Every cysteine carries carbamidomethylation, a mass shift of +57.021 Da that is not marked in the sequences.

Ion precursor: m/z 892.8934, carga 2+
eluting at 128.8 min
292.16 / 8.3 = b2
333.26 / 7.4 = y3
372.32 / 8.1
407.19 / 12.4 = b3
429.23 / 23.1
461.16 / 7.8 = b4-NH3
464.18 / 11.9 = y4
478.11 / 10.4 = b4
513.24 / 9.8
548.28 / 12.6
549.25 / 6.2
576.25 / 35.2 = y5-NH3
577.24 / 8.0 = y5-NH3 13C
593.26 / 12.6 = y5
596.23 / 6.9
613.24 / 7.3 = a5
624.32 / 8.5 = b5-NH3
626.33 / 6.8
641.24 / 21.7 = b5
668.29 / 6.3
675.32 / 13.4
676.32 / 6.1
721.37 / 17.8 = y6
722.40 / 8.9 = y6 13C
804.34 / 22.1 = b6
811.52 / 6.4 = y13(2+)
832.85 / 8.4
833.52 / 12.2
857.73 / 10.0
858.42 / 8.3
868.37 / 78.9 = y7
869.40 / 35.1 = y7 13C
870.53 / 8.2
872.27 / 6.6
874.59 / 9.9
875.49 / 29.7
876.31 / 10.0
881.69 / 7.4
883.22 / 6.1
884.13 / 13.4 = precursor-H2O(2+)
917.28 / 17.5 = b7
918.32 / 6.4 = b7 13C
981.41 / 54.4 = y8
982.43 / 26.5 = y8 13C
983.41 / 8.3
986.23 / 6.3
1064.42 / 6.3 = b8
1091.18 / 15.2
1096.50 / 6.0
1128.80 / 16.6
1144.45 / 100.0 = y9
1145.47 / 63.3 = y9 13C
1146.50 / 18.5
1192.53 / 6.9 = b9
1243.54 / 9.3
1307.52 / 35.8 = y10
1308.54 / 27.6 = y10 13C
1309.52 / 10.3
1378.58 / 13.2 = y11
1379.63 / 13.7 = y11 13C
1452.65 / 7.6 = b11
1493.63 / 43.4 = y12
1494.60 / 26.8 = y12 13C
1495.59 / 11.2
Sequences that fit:
* YQDAYYIFQEMADK (prob. 0.99)
PTMs: none; Molecular formula: C82H113N17O26S; Share of listed intensity explained: 71%; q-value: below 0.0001; Precursor neutral mass: 1783.772 Da; Order taken from the database: A12-K14

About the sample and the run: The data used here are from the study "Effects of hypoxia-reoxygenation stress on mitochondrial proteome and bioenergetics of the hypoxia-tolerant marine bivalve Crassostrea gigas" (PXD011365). The sample material stems from Magallana gigas. Recorded for this sample: material: gill mitochondria; extract: phosphoprotein-enriched mitochondrial proteins. For digestion, trypsin was used. Peptide fragmentation: CID. Expect fragment mass errors of up to 0.5 m/z.